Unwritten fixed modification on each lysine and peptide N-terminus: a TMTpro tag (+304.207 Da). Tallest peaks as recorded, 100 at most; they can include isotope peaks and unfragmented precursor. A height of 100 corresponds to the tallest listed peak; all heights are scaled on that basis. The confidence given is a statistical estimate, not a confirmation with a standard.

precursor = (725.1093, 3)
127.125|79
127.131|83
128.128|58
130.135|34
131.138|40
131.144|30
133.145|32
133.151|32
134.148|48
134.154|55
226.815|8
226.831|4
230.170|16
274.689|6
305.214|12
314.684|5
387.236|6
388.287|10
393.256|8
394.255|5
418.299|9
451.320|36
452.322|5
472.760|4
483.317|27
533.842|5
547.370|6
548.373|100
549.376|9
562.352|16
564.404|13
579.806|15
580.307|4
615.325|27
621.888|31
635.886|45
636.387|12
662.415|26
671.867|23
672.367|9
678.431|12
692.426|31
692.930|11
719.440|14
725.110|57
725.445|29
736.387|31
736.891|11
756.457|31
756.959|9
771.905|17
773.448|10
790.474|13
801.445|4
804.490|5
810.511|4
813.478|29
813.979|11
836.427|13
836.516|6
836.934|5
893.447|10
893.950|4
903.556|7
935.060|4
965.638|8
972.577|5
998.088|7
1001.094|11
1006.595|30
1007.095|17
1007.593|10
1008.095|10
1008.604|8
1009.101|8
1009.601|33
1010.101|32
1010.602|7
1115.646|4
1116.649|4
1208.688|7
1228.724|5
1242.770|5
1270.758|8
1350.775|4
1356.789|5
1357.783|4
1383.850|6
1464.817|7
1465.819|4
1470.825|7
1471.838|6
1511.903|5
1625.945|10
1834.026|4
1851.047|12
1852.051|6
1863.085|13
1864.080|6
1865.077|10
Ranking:
#1 LKDTGFLQNPK: 0.99
Molecular formula: C81[13C]21H168N18[15N]6O26; Error: -1.3 ppm; Explained intensity: 64%; From protein: Adenylosuccinate synthetase (purA, Q6MN06); Organism: Bdellovibrio bacteriovorus; Measured neutral mass: 2172.306 Da
Marked peaks: 548.373 is y2 | 127.131 is reporter | 127.125 is reporter | 128.128 is reporter | 725.110 is p³⁺ | 134.154 is reporter | 134.148 is reporter | 635.886 is b6²⁺ | 131.138 is reporter | 451.320 is y1 | 130.135 is reporter | 133.151 is reporter | 133.145 is reporter | 756.457 is b8²⁺ | 692.426 is b7²⁺ | 131.144 is reporter | 725.445 is p³⁺ 13C | 813.478 is b9²⁺ | 483.317 is b3²⁺ | 662.415 is y3 | 562.352 is b5²⁺ | 719.440 is p-NH3³⁺ | 790.474 is y4 | 305.214 is tag ion | 636.387 is b6²⁺ 13C | 692.930 is b7²⁺ 13C | 813.979 is b9²⁺ 13C | 773.448 is y4-NH3 | 1625.945 is b9 | 549.376 is y2 13C | 418.299 is b1 | 756.959 is b8²⁺ 13C | 1270.758 is b6 | 1208.688 is y8 | 903.556 is y5 | 274.689 is y2²⁺ | 1383.850 is b7 | 1511.903 is b8 | 1242.770 is a6 | 452.322 is y1 13C | 533.842 is b4²⁺

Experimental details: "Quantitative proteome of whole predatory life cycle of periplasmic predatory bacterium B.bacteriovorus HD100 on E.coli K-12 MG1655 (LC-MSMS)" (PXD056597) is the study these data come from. This sample is of Bdellovibrio bacteriovorus HD100 origin. Sample details: strain: HD100 and K-12 MG1655; material: cell pellet; genotype: wild type; medium: Ca/HEPES buffer. Digestion: trypsin. Mass spectrometer: Orbitrap Fusion Lumos.